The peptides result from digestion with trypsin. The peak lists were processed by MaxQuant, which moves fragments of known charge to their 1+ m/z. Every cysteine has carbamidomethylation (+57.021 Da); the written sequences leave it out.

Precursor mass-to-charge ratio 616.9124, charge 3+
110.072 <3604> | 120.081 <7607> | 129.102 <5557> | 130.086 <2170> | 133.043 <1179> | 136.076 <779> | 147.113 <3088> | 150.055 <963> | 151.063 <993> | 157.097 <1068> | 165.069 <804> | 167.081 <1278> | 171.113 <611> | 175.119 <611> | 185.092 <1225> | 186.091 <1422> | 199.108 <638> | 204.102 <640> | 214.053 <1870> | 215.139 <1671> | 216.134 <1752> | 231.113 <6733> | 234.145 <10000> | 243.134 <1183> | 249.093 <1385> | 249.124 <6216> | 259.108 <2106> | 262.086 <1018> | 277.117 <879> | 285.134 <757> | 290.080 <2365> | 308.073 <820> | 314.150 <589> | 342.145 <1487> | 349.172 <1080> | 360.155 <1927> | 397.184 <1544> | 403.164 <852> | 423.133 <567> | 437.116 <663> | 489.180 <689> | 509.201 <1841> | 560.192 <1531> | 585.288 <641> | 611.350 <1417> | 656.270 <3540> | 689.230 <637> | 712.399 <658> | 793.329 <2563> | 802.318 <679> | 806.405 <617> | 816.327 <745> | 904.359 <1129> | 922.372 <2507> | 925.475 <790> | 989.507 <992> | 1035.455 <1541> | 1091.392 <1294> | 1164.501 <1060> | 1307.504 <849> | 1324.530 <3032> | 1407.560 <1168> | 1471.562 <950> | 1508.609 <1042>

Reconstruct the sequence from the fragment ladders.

For precursor m/z 616.9124 and charge 3+: neutral mass 1847.715 Da.

y series, C-terminal end first, starting from the mass of water plus a proton (19.018):
y1 147.113: +128.095 = K
y2 234.145: +87.032 = S
y3 349.172: +115.027 = D
y4 509.201: +160.029 = C(+57.02)
y5 656.270: +147.069 = F
y6 793.329: +137.059 = H
y7 922.372: +129.043 = E
y8 1035.455: +113.083 = L/I
y9 1164.501: +129.046 = E
y10 1324.530: +160.029 = C(+57.02)
y11 1471.562: +147.032 = M(+15.99)
Taking the last y ion from MH+ leaves 377.16 = residues not identified by this step

Combined: <gap 377.16>M(+15.99)CELEHFCDSK. These steps give only the mass of each gap. Each L may be isoleucine.

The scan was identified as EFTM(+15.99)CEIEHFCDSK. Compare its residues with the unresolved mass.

EFT weighs 377.159, for the gap of 377.16.
The whole peptide comes to 1847.716 Da, against 1847.715 measured.

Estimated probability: 0.99
Fragment annotation: 110.072 (H immonium), 120.081 (F immonium), 129.102 (y1-H2O), 130.086 (y1-NH3), 133.043 (C(cam) immonium), 147.113 (y1), 215.139 (int EI-CO), 216.134 (y2-H2O), 234.145 (y2), 243.134 (int EI), 249.124 (a2), 259.108 (b2-H2O), 262.086 (int CE-CO), 277.117 (b2), 285.134 (int HF), 290.080 (int CE), 308.073 (int M(+15.99)C), 349.172 (y3), 360.155 (b3-H2O), 403.164 (int CEI), 423.133 (int FCD), 437.116 (int M(+15.99)CE), 509.201 (y4), 560.192 (int HFCD), 656.270 (y5), 793.329 (y6), 904.359 (y7-H2O), 922.372 (y7), 1035.455 (y8), 1164.501 (y9), 1307.504 (y10-NH3), 1324.530 (y10), 1407.560 (y11-CH4SO), 1471.562 (y11), 1508.609 (y12-CH4SO)